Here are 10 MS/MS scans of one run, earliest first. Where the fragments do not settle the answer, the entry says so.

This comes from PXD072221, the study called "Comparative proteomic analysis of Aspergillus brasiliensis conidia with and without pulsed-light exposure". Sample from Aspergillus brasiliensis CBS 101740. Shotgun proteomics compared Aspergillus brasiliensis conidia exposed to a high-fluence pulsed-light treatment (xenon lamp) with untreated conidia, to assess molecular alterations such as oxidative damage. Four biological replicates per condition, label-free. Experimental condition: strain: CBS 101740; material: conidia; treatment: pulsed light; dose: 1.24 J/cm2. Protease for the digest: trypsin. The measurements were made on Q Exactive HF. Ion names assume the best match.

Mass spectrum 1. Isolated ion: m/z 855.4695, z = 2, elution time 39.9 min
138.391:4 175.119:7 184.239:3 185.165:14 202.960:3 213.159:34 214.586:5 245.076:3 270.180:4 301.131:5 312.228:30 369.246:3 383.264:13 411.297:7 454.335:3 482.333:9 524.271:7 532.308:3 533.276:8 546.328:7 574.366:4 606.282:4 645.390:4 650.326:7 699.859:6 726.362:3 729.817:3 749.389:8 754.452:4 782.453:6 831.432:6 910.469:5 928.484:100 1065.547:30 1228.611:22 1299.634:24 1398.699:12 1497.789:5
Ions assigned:
| m/z | ion |
|---|---|
| 928.484 | y8 |
| 213.159 | b2 |
| 1065.547 | y9 |
| 312.228 | b3 |
| 1299.634 | y11 |
| 1228.611 | y10 |
| 185.165 | a2 |
| 383.264 | internal-IVVA |
| 1398.699 | y12 |
| 482.333 | b5 |
| 533.276 | y9++ |
| 749.389 | y13++ |
| 650.326 | y11++ |
| 524.271 | y9-H2O++ |
| 411.297 | b4 |
| 175.119 | y1 |
| 782.453 | b7 |
| 831.432 | y7 |
| 699.859 | y12++ |
| 1497.789 | y13 |
| 301.131 | internal-YH |
| 910.469 | y8-H2O |
| 645.390 | b6 |
| 270.180 | internal-VVA |
| 454.335 | a5 |
Shortlist:
1. VIVVAYHPSNNELVR (very strong)
Monoisotopic mass: 1708.9261 Da
Precursor mass error: -0.9 ppm
Matched intensity: 88%
Cleavages seen: 8 of 14

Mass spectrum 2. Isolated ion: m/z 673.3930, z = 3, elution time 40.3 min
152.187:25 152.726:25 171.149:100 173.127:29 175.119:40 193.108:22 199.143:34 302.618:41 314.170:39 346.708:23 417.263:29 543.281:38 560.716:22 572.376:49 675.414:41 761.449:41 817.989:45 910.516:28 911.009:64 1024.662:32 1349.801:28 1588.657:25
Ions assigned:
| m/z | ion |
|---|---|
| 171.149 | a2 |
| 572.376 | y5 |
| 675.414 | y13++ |
| 314.170 | b3 |
| 199.143 | b2 |
| 1024.662 | y10 |
| 1349.801 | y13 |
| 910.516 | y18++ |
Shortlist:
1. VVDALGNPIDGKGPIPTKVK (strong)
Monoisotopic mass: 2017.1572 Da
Precursor mass error: -0.0 ppm
Matched intensity: 43%
Cleavages seen: 5 of 19

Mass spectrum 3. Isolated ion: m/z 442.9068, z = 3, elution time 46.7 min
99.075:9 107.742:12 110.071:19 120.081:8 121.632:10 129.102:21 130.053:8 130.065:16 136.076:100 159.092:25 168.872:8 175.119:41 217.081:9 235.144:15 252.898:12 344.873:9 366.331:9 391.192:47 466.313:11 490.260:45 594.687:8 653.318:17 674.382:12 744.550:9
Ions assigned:
| m/z | ion |
|---|---|
| 136.076 | immonium Y |
| 391.192 | y3 |
| 490.260 | y4 |
| 175.119 | y1 |
| 653.318 | y5 |
| 674.382 | b6 |
| 217.081 | internal-SE |
| 120.081 | immonium F |
Shortlist:
1. KFLDGLYVSER (strong)
Monoisotopic mass: 1325.6980 Da
Precursor mass error: +0.5 ppm
Matched intensity: 58%
Cleavages seen: 4 of 10

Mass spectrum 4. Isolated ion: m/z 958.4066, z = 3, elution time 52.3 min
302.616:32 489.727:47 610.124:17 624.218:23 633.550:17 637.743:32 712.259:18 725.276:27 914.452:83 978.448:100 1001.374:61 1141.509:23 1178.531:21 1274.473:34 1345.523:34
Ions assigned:
| m/z | ion |
|---|---|
| 978.448 | y8 |
| 914.452 | y8-CH4SO |
| 1001.374 | b8 |
| 489.727 | y8++ |
| 1274.473 | b11 |
| 1345.523 | b12 |
| 637.743 | b11++ |
| 725.276 | b6 |
| 1141.509 | y9 |
| 624.218 | b5 |
Shortlist:
1. [Acetyl]-ADEHETFESADAGASATYPM[Oxidation]QC[Carbamidomethyl]SALR (strong)
Monoisotopic mass: 2872.1916 Da
Precursor mass error: +2.2 ppm
Matched intensity: 82%
Cleavages seen: 7 of 25

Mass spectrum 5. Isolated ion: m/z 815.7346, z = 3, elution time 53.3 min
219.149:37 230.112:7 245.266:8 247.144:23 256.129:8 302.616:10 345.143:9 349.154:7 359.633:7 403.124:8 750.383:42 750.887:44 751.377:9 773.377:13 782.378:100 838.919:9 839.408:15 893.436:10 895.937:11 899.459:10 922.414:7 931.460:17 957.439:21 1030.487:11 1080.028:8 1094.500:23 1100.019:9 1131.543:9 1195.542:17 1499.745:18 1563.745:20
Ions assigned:
| m/z | ion |
|---|---|
| 782.378 | y15++ |
| 750.887 | y15-CH4SO++ 13C |
| 750.383 | y15-CH4SO++ |
| 219.149 | a2 |
| 1094.500 | y10 |
| 247.144 | b2 |
| 957.439 | y9 |
| 1563.745 | y15 |
| 1499.745 | y15-CH4SO |
| 931.460 | y18++ |
| 1195.542 | y11 |
| 773.377 | b15++ |
| 895.937 | y17++ |
| 893.436 | y9-CH4SO |
| 899.459 | y18-CH4SO++ |
| 838.919 | y16++ |
| 1100.019 | y21++ |
| 1131.543 | y11-CH4SO |
| 256.129 | internal-PGT |
| 230.112 | internal-SAA |
Shortlist:
1. VFSSYANLPGTITHGM[Oxidation]YSSAAVR (strong)
Monoisotopic mass: 2444.1794 Da
Precursor mass error: +1.0 ppm
Matched intensity: 82%
Cleavages seen: 9 of 22

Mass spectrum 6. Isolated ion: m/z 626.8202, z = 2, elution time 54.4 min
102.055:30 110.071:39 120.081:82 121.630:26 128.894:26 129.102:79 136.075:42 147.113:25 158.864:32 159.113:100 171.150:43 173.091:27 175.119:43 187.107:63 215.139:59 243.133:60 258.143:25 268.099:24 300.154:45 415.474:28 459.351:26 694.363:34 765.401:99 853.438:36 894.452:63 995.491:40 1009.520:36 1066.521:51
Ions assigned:
| m/z | ion |
|---|---|
| 159.113 | a2 |
| 765.401 | y7 |
| 120.081 | immonium F |
| 894.452 | y8 |
| 187.107 | b2 |
| 1066.521 | y10 |
| 175.119 | y1 |
| 995.491 | y9 |
| 694.363 | y6 |
| 102.055 | immonium E |
| 173.091 | internal-AT |
| 258.143 | b3 |
Shortlist:
1. SVATEAGMFAIR (very strong)
Monoisotopic mass: 1251.6282 Da
Precursor mass error: -1.8 ppm
Matched intensity: 51%
Cleavages seen: 6 of 11

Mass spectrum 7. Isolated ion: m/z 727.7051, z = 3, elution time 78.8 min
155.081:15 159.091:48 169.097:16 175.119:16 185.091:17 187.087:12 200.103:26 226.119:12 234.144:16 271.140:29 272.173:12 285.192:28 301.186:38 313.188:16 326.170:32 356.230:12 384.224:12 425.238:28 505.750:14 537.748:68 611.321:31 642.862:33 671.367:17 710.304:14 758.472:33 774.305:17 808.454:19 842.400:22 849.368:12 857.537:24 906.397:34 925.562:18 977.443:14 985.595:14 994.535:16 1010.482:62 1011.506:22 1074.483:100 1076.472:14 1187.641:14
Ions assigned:
| m/z | ion |
|---|---|
| 1074.483 | y11 |
| 537.748 | y11++ |
| 1010.482 | y11-CH4SO |
| 159.091 | immonium W |
| 301.186 | y3 |
| 906.397 | y9 |
| 326.170 | internal-PLD |
| 611.321 | internal-PLDVW |
| 425.238 | internal-PLDV |
| 285.192 | a4 |
| 200.103 | b3 |
| 842.400 | y16-NH3++ |
| 808.454 | b9 |
| 169.097 | internal-AP |
| 313.188 | b4 |
| 994.535 | b10 |
| 155.081 | internal-PG |
| 977.443 | y10 |
| 505.750 | y11-CH4SO++ |
| 226.119 | internal-PAG |
| 849.368 | y8 |
| 356.230 | a5 |
| 384.224 | b5 |
Shortlist:
1. AGAIAPLDVWIPAGNTGM[Oxidation]EPGK (strong)
Monoisotopic mass: 2180.0936 Da
Precursor mass error: -0.1 ppm
Matched intensity: 68%
Cleavages seen: 10 of 21

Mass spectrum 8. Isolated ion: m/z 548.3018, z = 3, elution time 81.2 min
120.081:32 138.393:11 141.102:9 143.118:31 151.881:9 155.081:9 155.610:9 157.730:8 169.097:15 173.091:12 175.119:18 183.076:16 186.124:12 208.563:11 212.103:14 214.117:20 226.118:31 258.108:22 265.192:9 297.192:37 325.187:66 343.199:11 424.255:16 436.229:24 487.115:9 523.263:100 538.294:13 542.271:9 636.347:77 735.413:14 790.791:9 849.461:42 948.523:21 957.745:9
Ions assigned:
| m/z | ion |
|---|---|
| 523.263 | y5 |
| 636.347 | y6 |
| 325.187 | internal-PAGV |
| 849.461 | y8 |
| 120.081 | immonium F |
| 226.118 | internal-PAG |
| 436.229 | y4 |
| 258.108 | b3 |
| 948.523 | y9 |
| 214.117 | internal-VN |
| 175.119 | y1 |
| 424.255 | internal-PAGVV |
| 183.076 | b2-H2O |
| 169.097 | internal-PA |
| 735.413 | y7 |
| 538.294 | internal-PAGVVN |
| 186.124 | internal-VN-CO |
| 173.091 | a2 |
| 141.102 | internal-PA-CO |
Shortlist:
1. EAGIPAGVVNVISGFGR (very strong)
Monoisotopic mass: 1641.8839 Da
Precursor mass error: -0.2 ppm
Matched intensity: 74%
Cleavages seen: 8 of 16

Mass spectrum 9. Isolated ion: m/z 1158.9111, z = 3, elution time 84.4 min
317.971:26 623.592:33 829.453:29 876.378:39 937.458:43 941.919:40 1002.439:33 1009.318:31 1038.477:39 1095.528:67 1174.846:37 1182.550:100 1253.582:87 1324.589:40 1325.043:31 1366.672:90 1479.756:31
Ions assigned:
| m/z | ion |
|---|---|
| 1182.550 | y12 |
| 1366.672 | y14 |
| 1253.582 | y13 |
| 1095.528 | y11 |
| 937.458 | y9 |
| 941.919 | b17++ |
| 876.378 | b16-H2O++ |
| 1479.756 | y15 |
Shortlist:
1. DFIKNM[Oxidation]ITGTSQADC[Carbamidomethyl]AILIIASGTGEFEAGISK (weak)

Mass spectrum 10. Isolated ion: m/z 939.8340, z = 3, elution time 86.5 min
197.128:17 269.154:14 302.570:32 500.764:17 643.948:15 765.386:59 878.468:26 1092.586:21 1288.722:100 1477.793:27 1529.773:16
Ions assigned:
| m/z | ion |
|---|---|
| 1288.722 | y12 |
| 765.386 | y7 |
| 878.468 | y8 |
| 197.128 | internal-PV |
| 500.764 | b10++ |
| 1529.773 | b15 |
Shortlist:
1. GTGKWTAINALDLGMPVTLIGEAVFSR (weak)